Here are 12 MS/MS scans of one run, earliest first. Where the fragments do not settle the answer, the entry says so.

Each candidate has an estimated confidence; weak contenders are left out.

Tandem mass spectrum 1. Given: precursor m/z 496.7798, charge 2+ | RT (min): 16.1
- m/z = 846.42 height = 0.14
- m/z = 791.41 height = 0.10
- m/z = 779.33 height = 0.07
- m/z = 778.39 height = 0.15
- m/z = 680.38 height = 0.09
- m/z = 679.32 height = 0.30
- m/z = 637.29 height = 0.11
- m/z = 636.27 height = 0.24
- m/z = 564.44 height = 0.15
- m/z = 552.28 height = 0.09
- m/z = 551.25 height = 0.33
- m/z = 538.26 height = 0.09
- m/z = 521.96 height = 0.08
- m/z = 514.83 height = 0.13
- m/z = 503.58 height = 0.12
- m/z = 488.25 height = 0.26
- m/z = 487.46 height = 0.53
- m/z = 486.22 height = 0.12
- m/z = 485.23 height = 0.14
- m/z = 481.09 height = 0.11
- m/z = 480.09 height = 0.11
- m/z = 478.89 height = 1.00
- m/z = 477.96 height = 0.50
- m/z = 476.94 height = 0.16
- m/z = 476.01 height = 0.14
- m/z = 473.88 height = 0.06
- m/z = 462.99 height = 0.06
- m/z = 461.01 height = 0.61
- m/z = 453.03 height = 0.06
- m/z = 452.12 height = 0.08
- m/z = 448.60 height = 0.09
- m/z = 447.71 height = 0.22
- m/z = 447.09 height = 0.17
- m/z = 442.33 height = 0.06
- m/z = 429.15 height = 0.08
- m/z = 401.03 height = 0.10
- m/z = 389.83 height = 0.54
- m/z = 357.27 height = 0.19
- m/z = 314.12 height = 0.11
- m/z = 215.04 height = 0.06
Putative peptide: VDVQGHPIK
How sure: 0.99
Intensity explained: 39% | Cleavages seen: 5 of 8 | Protein: Zygote-specific Zys3 like protein (EZY9, A2PZC0) | Organism: Chlamydomonas reinhardtii | Order not shown by the fragments: V1-D2, G5-H6, P7-I8
Peak identities: y3 357.27 | y5 551.25 | y6 679.32 | y7 778.39 | y7 2+ 389.83 | b2 215.04 | b3 314.12 | b4 442.33 | b6 636.27 | b8 846.42 | precursor-H2O 2+ 487.46 | y5 isotope 552.28 | b6 isotope 637.29 | y6 isotope 680.38 | y7 isotope 779.33

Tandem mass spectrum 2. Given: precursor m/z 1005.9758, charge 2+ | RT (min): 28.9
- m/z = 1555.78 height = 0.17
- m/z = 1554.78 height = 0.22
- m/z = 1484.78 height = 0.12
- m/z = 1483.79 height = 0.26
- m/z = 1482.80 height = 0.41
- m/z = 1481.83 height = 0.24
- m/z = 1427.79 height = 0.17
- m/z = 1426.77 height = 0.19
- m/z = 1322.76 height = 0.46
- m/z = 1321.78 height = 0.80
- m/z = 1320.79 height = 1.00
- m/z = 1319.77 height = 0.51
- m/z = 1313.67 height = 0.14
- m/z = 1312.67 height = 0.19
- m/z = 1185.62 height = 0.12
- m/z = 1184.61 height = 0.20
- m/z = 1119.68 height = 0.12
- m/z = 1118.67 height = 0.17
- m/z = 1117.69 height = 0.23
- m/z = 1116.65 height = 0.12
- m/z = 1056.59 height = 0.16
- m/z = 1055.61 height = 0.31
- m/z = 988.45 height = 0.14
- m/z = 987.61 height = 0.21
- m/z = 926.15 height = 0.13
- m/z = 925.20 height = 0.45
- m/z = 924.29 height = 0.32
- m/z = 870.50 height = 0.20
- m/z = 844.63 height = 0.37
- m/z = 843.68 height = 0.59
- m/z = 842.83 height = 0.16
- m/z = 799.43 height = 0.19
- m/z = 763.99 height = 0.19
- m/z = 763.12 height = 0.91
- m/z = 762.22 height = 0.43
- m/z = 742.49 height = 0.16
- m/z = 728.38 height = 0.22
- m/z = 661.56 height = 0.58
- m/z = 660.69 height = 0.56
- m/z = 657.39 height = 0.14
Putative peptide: GGGAAAAGANGAEGGAAAAADAAGPR at M+1
How sure: 0.90
Intensity explained: 21% | Cleavages seen: 9 of 25 | Protein: Enhancer of mRNA-decapping protein 4 C-terminal domain-containing protein (CHLRE_12g553100v5, A0A2K3D603) | Organism: Chlamydomonas reinhardtii | Order not shown by the fragments: G1-A7, G8-A9, G11-A12, G14-A16, A20-R26
Peak identities: y7 657.39 | y8 728.38 | y9 799.43 | y10 870.50 | y13 1055.61 | y14 1184.61 | y16 1312.67 | y17 1426.77 | y19 1554.78 | y13 isotope 1056.59 | y14 isotope 1185.62 | y16 isotope 1313.67 | y17 isotope 1427.79 | y19 isotope 1555.78

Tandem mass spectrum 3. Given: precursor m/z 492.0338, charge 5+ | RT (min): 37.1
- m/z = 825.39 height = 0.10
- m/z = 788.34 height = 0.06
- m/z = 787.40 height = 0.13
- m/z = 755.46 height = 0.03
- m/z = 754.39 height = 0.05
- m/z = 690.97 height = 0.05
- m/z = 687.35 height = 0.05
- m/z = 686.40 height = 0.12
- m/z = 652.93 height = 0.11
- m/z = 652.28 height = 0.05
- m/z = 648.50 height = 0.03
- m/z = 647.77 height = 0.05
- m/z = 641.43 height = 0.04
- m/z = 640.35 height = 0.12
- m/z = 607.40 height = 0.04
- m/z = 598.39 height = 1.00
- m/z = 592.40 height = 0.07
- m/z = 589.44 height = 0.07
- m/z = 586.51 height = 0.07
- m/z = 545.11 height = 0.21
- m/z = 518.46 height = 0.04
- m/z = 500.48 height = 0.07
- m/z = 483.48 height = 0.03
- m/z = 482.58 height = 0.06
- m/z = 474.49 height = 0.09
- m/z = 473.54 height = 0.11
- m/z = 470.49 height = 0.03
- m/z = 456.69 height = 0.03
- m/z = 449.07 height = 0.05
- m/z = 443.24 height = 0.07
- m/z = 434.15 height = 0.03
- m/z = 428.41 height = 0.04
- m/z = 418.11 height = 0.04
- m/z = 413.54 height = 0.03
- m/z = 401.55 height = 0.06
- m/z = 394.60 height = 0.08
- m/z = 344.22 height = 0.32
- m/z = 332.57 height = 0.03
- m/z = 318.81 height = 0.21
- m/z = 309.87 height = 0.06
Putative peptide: LRETYC[Carbamidomethyl]SHIGYEYMHIPER at M+2
How sure: 0.75
Peak identities: y7 2+ 473.54 | y14 3+ 598.39 | y16 3+ 686.40 | b4 500.48 | b11 2+ 690.97

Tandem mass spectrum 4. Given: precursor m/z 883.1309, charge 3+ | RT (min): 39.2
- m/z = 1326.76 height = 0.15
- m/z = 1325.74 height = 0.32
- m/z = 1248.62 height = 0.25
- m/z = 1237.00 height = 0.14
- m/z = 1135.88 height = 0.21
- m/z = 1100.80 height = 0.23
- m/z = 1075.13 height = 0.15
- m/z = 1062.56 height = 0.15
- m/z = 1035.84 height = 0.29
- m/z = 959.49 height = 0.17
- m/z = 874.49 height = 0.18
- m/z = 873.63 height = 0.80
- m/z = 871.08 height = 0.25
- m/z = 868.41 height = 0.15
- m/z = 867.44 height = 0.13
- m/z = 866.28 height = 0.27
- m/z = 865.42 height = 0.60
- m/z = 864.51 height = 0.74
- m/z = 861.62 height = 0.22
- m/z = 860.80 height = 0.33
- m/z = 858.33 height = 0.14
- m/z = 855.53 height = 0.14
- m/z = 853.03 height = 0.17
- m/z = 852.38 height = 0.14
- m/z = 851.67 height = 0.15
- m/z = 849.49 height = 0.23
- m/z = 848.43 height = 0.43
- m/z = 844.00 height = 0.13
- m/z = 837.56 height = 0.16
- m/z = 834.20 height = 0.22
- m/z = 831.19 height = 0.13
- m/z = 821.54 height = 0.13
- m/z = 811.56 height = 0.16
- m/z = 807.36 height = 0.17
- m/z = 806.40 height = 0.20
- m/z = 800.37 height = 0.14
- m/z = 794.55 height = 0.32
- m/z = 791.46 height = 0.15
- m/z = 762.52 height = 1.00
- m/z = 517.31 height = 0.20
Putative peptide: FTQAEGSHQLLISTATLGGHVSVHR at M+1
How sure: 0.90
Intensity explained: 26% | Cleavages seen: 11 of 24 | Protein: Uncharacterized protein (CHLRE_17g718650v5, A0A2K3CQ53) | Organism: Chlamydomonas reinhardtii | Order not shown by the fragments: F1-T2, A4-E5, G6-H8, S13-A15, T16-L17, G19-V21, S22-H24
Peak identities: y7 791.46 | y8 848.43 | y10 1062.56 | y16 2+ 831.19 | y20 2+ 1035.84 | y22 2+ 1135.88 | y23 3+ 800.37 | b8 858.33 | b12 1325.74 | b21 2+ 1075.13 | b24 2+ 1237.00 | y8 isotope 849.49 | b12 isotope 1326.76

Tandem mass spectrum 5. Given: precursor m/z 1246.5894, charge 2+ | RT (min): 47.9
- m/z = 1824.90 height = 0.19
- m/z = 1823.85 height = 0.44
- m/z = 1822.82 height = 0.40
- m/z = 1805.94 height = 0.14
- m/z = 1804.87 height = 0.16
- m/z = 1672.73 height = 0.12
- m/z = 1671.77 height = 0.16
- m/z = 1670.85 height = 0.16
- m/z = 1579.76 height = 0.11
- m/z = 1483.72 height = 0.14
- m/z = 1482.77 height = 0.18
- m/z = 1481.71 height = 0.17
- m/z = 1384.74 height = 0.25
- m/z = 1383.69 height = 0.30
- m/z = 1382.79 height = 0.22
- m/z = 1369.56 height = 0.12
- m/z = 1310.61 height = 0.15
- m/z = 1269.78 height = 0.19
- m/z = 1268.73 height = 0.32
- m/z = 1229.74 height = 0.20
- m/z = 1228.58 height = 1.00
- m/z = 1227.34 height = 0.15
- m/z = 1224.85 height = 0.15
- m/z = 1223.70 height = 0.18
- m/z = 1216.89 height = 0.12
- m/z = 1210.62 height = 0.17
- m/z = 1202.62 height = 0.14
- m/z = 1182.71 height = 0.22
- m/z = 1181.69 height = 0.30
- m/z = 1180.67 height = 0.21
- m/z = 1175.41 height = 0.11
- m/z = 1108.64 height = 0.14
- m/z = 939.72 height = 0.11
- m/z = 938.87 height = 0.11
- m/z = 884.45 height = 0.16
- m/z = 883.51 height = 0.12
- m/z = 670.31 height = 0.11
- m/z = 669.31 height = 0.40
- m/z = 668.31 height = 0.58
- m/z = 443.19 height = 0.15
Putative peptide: AQ[Deamidated]ALADSYGMVDSPSLSGAPGAPGGGR at M+2
How sure: 0.85
Intensity explained: 40% | Cleavages seen: 7 of 26 | Protein: SH2 domain-containing protein (CHLRE_12g489150v5, A0A2K3D274) | Organism: Chlamydomonas reinhardtii | Order not shown by the fragments: A1-M10, P14-L16, S17-A19, P20-A22, P23-R27
Peak identities: y5 443.19 | y8 668.31 | y11 883.51 | y14 1180.67 | y16 1382.79 | y17 1481.71 | b11 1108.64 | b12 1223.70 | b13 1310.61 | b19 1822.82 | b19-H2O 1804.87 | a16 1579.76 | b12 isotope 1224.85 | y17 isotope 1482.77 | b19-H2O isotope 1805.94 | b19 isotope 1823.85

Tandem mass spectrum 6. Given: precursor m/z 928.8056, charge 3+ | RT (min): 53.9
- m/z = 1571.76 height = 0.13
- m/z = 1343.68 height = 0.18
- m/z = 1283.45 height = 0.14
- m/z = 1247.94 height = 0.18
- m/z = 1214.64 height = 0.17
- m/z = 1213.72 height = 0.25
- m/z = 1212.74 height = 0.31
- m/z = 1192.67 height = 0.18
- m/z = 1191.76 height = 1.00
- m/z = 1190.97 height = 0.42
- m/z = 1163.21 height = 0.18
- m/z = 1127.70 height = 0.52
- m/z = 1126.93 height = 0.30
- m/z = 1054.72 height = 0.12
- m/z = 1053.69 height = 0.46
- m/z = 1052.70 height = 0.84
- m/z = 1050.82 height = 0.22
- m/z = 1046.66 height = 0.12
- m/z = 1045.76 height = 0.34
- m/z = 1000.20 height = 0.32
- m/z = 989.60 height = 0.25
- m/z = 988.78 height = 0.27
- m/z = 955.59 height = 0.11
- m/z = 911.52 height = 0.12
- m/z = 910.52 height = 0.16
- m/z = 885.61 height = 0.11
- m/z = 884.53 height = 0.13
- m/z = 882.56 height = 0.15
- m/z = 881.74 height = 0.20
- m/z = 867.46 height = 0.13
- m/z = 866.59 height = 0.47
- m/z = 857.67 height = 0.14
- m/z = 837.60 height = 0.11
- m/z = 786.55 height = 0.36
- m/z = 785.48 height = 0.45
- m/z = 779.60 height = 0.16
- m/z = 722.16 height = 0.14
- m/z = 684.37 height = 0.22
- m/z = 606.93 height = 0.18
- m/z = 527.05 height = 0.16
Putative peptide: THFVLEENMLEVEC[Carbamidomethyl]PAVTPEVVLK at M+1
How sure: 0.90
Intensity explained: 45% | Cleavages seen: 8 of 23 | Protein: Glycine--tRNA ligase (CHLRE_05g233800v5, A0A2K3DRT1) | Organism: Chlamydomonas reinhardtii | Order not shown by the fragments: T1-E11, P19-K24
Peak identities: y6 684.37 | y7 785.48 | y8 884.53 | y9 955.59 | y10 1052.70 | y10 2+ 527.05 | y11 1212.74 | y11 2+ 606.93 | b11 1343.68 | b12 2+ 722.16 | b13 1571.76 | b14 2+ 866.59 | b17 2+ 1000.20 | b18 2+ 1050.82 | b14-H2O 2+ 857.67 | y10 isotope 1053.69 | y11 isotope 1213.72

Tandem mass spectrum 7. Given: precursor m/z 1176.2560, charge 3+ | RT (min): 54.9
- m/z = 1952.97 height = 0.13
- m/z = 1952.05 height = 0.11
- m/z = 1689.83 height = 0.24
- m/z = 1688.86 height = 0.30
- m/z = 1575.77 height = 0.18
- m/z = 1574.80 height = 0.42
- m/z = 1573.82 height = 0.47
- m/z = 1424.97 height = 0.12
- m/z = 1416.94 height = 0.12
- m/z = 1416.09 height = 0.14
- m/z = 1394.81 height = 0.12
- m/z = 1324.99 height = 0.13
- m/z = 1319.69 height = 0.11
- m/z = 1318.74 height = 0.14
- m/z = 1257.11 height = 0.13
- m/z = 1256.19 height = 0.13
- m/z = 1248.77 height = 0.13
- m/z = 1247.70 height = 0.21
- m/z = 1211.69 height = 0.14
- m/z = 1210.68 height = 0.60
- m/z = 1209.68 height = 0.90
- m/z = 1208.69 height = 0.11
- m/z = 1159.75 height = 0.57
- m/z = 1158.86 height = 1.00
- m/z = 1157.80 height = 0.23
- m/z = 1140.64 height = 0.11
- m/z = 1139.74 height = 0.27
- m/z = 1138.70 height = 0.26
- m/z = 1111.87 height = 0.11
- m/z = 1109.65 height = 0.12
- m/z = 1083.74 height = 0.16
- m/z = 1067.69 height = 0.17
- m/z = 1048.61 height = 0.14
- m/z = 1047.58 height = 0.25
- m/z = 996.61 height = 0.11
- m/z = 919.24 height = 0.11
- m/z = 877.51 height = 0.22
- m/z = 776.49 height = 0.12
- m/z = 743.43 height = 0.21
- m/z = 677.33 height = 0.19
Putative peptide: VGLRDDTPAAAAAPGNFLVDPSAAAEGLTVAEAC[Carbamidomethyl]AR at M+2
How sure: 0.90
Intensity explained: 74% | Cleavages seen: 12 of 35 | Protein: THIF-type NAD/FAD binding fold domain-containing protein (CHLRE_09g408550v5, A0A2K3DFH6) | Organism: Chlamydomonas reinhardtii | Order not shown by the fragments: V1-A10, P14-V19, P21-A23, A25-E26, G27-L28, A31-R36
Peak identities: y6 677.33 | y7 776.49 | y8 877.51 | y10 1047.58 | y12 1247.70 | y13 1318.74 | y16 1573.82 | y17 1688.86 | y23 2+ 1158.86 | b10 996.61 | b11 1067.69 | b12 1138.70 | b13 1209.68 | b19 2+ 919.24 | b20 1952.05 | b24 2+ 1139.74 | b28 2+ 1324.99 | b30 2+ 1424.97 | y26-H2O 2+ 1256.19 | y10 isotope 1048.61 | b13 isotope 1210.68 | y12 isotope 1248.77 | y13 isotope 1319.69 | y16 isotope 1574.80 | y17 isotope 1689.83 | b20 isotope 1952.97

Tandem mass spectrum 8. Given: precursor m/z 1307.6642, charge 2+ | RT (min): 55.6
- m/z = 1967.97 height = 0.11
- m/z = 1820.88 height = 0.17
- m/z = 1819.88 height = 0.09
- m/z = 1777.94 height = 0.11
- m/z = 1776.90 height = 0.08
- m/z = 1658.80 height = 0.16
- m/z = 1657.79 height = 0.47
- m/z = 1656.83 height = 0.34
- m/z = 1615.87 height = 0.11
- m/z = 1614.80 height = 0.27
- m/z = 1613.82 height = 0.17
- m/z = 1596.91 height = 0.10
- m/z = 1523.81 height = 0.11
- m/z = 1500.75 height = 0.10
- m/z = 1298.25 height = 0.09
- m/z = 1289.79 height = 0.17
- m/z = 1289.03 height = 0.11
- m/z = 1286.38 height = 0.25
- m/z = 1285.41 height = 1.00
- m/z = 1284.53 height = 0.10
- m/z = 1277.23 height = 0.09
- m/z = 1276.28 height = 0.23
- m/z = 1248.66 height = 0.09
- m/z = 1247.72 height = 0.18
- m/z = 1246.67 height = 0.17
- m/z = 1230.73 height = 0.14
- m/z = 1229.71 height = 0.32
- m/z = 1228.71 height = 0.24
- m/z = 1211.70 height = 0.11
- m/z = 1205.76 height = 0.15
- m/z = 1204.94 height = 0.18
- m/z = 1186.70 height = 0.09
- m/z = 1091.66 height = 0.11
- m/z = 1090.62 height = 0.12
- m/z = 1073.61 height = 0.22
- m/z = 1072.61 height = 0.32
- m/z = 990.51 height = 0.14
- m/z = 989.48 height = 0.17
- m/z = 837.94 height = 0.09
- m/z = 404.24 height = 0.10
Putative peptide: GFPTILFYPAGSDRTPIVFEGGDR at M+2
How sure: 0.60
Peak identities: y4 404.24 | y9 989.48 | y10 1090.62 | y11 1246.67 | y22 2+ 1204.94 | y10-H2O 1072.61 | y11-H2O 1228.71 | y11-NH3 1229.71 | y16-NH3 1656.83 | y17-NH3 1819.88 | y10-H2O isotope 1073.61 | y10 isotope 1091.66 | y11-NH3 isotope 1230.73

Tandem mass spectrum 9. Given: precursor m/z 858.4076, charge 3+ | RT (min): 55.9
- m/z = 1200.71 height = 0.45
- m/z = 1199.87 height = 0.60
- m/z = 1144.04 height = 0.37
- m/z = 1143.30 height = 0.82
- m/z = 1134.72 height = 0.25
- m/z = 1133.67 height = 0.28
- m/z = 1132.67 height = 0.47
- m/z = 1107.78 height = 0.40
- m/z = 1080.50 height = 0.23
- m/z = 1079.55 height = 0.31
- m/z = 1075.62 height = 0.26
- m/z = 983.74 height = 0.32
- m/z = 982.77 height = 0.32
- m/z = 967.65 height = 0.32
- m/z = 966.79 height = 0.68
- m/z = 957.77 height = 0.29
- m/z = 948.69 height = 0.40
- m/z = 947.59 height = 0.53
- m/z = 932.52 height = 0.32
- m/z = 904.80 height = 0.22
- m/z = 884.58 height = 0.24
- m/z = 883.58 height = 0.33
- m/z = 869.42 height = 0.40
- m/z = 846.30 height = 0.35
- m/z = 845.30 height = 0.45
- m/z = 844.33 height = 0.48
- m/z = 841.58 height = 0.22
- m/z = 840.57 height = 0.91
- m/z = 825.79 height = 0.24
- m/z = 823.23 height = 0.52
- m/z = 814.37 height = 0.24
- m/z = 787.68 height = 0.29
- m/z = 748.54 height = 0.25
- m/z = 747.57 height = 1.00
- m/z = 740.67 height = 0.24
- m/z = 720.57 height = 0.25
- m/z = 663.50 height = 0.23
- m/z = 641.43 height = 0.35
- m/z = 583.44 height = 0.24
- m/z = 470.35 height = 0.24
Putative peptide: FSYNEPMPIESTTQSLC[Carbamidomethyl]DLALR at M+1
How sure: 0.90
Intensity explained: 44% | Cleavages seen: 8 of 21 | Protein: Proteasome subunit alpha type (CHLRE_17g724350v5, A8J6K9) | Organism: Chlamydomonas reinhardtii | Order not shown by the fragments: F1-E5, P6-M7, P8-I9, E10-T13, S15-L19
Peak identities: y8 947.59 | y9 1075.62 | y17 2+ 966.79 | b5 641.43 | b7 869.42 | b9 1079.55 | b19 2+ 1107.78 | b20 2+ 1143.30 | b21 2+ 1199.87 | y17-H2O 2+ 957.77 | b13-H2O 2+ 740.67 | b16-H2O 2+ 904.80 | y6 or y13 2+ 747.57 | y8 isotope 948.69 | b9 isotope 1080.50

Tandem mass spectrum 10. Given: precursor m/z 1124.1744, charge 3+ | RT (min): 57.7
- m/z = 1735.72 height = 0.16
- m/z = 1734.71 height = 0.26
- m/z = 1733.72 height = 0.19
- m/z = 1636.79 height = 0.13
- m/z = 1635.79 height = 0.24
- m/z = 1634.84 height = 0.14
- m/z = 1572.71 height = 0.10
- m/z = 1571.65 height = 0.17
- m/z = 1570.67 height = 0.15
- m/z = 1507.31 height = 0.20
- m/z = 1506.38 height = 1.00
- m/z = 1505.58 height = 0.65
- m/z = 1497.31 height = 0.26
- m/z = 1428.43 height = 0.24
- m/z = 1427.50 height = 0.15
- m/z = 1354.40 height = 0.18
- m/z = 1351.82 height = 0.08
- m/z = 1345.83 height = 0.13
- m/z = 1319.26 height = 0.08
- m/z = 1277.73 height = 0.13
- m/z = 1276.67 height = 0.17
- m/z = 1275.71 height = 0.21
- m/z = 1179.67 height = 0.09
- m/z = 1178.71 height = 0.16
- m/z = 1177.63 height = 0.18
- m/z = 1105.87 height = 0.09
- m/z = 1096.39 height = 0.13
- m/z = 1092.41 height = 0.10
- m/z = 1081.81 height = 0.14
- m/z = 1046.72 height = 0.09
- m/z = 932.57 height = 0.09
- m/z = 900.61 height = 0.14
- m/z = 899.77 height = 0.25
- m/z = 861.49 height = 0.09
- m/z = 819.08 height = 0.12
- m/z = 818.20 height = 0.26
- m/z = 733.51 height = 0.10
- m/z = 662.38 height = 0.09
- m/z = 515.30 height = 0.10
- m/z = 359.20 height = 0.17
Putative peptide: ESEWHATQDEEDIYPNFVNMAQAFGVPSR at M+3
How sure: 0.70
Other possibilities: ESEWHATQDEEDIYPN[Deamidated]FVNMAQAFGVPSR at M+2, probability 0.15
The extra dalton could be deamidation or an isotope peak.
Peak identities under the best match: y3 359.20 | y5 515.30 | y6 662.38 | y7 733.51 | y8 861.49 | y9 932.57 | y11 1177.63 | y12 1276.67 | y15 1634.84 | y15 2+ 818.20 | y16 2+ 899.77 | b13 1570.67 | b14 1733.72 | b17 2+ 1046.72 | b18 2+ 1096.39 | b24 2+ 1427.50 | b26 2+ 1505.58 | y11 isotope 1178.71 | y12 isotope 1277.73 | b13 isotope 1571.65

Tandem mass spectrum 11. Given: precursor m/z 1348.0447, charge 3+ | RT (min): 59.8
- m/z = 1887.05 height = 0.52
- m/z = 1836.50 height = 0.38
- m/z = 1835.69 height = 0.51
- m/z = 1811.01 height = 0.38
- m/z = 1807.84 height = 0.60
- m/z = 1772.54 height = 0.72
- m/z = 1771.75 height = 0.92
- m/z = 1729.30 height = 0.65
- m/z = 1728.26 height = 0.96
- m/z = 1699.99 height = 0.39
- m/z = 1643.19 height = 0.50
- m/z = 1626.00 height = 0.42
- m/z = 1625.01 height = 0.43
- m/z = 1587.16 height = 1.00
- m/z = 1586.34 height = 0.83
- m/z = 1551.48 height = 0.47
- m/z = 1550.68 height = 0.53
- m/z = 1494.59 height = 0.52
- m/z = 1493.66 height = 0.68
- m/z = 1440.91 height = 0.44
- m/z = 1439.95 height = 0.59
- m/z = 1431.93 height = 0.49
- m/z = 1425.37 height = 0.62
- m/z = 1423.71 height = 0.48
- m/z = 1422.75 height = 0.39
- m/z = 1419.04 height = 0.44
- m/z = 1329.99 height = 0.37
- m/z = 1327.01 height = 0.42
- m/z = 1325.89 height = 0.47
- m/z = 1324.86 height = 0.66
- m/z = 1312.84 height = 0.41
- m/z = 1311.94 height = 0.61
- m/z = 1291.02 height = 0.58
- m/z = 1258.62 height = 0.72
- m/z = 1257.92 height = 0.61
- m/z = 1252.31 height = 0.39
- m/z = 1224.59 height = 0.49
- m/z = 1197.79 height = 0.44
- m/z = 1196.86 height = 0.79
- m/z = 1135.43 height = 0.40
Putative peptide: VAVTGASGNIANHLLFMLASGEVYGKDQPIALQ[Deamidated]LLGSER at M+1
How sure: 0.50
Other possibilities: VAVTGASGNIAN[Deamidated]HLLFMLASGEVYGKDQPIALQLLGSER at M+1, probability 0.15; VAVTGASGNIANHLLFMLASGEVYGKDQ[Deamidated]PIALQLLGSER at M+1, probability 0.10
Peak identities under the best match: y26 2+ 1425.37 | y27 2+ 1493.66 | y28 2+ 1550.68 | y29 2+ 1586.34 | y30 2+ 1643.19 | y31 2+ 1699.99 | y32 2+ 1728.26 | y34 2+ 1807.84 | y35 3+ 1224.59 | b28 2+ 1422.75

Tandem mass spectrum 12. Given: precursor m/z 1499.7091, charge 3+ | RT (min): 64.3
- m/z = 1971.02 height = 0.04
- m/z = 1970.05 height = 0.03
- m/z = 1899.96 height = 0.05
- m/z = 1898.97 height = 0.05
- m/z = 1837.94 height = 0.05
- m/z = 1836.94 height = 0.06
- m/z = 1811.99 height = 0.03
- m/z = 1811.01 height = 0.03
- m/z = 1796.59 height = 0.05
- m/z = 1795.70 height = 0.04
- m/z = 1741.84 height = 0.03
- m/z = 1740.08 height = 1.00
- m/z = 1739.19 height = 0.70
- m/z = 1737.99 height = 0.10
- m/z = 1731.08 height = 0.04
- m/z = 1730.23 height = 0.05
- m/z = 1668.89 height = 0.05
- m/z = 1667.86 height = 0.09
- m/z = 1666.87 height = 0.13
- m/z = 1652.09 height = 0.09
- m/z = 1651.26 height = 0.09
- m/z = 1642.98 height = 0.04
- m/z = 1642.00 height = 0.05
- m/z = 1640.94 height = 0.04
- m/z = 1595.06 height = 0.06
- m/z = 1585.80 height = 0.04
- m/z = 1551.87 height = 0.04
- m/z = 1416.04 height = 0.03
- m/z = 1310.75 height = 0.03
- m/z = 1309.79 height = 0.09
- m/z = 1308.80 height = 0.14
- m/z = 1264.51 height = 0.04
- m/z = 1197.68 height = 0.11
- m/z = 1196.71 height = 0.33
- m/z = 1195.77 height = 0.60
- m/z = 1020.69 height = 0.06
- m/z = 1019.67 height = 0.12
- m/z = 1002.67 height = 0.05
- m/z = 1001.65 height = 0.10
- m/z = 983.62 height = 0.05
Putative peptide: MFETFSYLPPLSDEQIAAQVDYIVAN[Deamidated]GWIPC[Carbamidomethyl]LEFAESDK at M+2
How sure: 0.90
Intensity explained: 62% | Cleavages seen: 10 of 38 | Protein: Ribulose bisphosphate carboxylase small subunit, chloroplastic 2 (RBCS2, P08475) | Organism: Chlamydomonas reinhardtii | Order not shown by the fragments: M1-Y7, P9-I16, A18-I23, G27-W28, P30-K39
Peak identities: y10 1195.77 | y11 1308.80 | y13 1551.87 | y14 1666.87 | y15 1737.99 | y16 1836.94 | y31 2+ 1739.19 | y32 2+ 1795.70 | b8 1019.67 | b16 1898.97 | b17 1970.05 | b29 2+ 1651.26 | b8-H2O 1001.65 | b8-H2O isotope 1002.67 | b8 isotope 1020.69 | y10 isotope 1196.71 | y11 isotope 1309.79 | y14 isotope 1667.86 | y16 isotope 1837.94 | b16 isotope 1899.96 | b17 isotope 1971.02

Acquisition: Material from Chlamydomonas reinhardtii was analysed. The sample: run type: fraction series; material: whole cells; fraction: 50. Peptides were generated by digestion with trypsin. Fragmentation was carried out by CID. Low-resolution MS/MS; allow 0.5 m/z on fragment masses.